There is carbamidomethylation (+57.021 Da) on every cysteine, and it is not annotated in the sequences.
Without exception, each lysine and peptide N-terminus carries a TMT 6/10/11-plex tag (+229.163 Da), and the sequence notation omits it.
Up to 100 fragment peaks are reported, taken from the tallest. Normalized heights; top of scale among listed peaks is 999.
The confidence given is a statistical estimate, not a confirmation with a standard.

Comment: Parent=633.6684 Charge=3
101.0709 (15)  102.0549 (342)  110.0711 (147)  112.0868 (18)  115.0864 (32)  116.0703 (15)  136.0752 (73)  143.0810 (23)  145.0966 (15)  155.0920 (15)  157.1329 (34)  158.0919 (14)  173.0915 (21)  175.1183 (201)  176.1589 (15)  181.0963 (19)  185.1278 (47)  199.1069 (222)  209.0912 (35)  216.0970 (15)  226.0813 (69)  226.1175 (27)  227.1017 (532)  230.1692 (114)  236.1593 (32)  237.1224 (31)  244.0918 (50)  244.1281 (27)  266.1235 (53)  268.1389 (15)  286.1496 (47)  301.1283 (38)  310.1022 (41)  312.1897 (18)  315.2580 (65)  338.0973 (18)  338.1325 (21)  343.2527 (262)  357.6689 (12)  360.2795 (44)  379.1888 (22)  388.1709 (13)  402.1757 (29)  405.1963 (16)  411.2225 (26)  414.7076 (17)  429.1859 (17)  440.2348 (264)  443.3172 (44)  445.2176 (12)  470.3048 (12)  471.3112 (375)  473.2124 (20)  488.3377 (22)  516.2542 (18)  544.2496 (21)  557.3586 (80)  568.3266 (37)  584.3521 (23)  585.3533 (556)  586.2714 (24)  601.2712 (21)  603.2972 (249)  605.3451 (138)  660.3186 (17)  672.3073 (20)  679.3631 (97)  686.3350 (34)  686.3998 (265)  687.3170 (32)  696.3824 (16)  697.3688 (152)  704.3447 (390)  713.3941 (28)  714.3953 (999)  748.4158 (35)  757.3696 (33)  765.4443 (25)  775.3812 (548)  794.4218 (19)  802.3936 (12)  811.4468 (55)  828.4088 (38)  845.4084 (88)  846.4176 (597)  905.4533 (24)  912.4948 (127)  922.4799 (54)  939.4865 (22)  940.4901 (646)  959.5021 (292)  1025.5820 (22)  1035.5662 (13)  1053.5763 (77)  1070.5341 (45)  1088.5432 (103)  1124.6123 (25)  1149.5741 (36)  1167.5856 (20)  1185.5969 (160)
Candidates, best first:
#1 IQNEPELAATYHQR, confident
Chemical formula: C80[13C]4H132N23[15N]O26
Calculated mass: 1897.9849 Da
Precursor mass error: -0.8 ppm
Explained intensity: 90%
Cleavages seen: 12 of 13
Protein: PB1 domain-containing protein (NEMVEDRAFT_v1g243127, A7S631)
Position in protein: 717-730
Observed mass: 1897.983 Da
Residues whose order the peaks leave open: H12-Q13
What each peak is: 101.0709: imm Q, 102.0549: imm E, 110.0711: imm H, 112.0868: imm R-NH3, 115.0864: AA-CO internal, 136.0752: imm Y, 143.0810: AA internal, 145.0966: AT-CO internal, 157.1329: LA-CO internal, 158.0919: y1-NH3, 173.0915: AT internal, 175.1183: y1, 185.1278: LA internal, 199.1069: EP-CO internal, 209.0912: EP-H2O internal, 216.0970: NE-CO internal, 226.0813: NE-H2O internal, 226.1175: AAT-H2O internal, 227.1017: EP internal, 230.1692: tag ion, 244.0918: NE internal, 244.1281: AAT internal, 266.1235: HQ internal, 286.1496: y2-NH3, 301.1283: YH internal, 315.2580: a1, 343.2527: b1, 379.1888: y6-H2O^2, 402.1757: TYH internal, 411.2225: PELA internal, 414.7076: y7-H2O^2, 429.1859: YHQ internal, 440.2348: y3, 443.3172: a2, 471.3112: b2, 473.2124: ATYH internal, 557.3586: a3, 568.3266: b3-NH3, 585.3533: b3, 586.2714: y4-NH3, 603.2972: y4, 686.3350: y5-H2O, 686.3998: a4, 687.3170: y5-NH3, 696.3824: b4-H2O, 697.3688: b4-NH3, 704.3447: y5, 714.3953: b4, 757.3696: y6-H2O, 775.3812: y6, 794.4218: b5-NH3, 811.4468: b5, 828.4088: y7-H2O, 846.4176: y7, 912.4948: a6, 922.4799: b6-H2O, 940.4901: b6, 959.5021: y8, 1025.5820: a7, 1035.5662: b7-H2O, 1053.5763: b7, 1070.5341: y9-H2O, 1088.5432: y9, 1124.6123: b8, 1167.5856: y10-H2O, 1185.5969: y10

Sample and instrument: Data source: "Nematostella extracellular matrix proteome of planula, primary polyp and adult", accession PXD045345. The sample comes from Nematostella vectensis. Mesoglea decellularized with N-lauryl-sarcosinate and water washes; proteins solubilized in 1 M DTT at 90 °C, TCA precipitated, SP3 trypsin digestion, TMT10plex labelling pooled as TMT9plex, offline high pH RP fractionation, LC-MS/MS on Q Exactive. Experimental condition: material: decellularized mesoglea (extracellular matrix). Enzymatic digestion was performed using trypsin. Spectra from Q Exactive.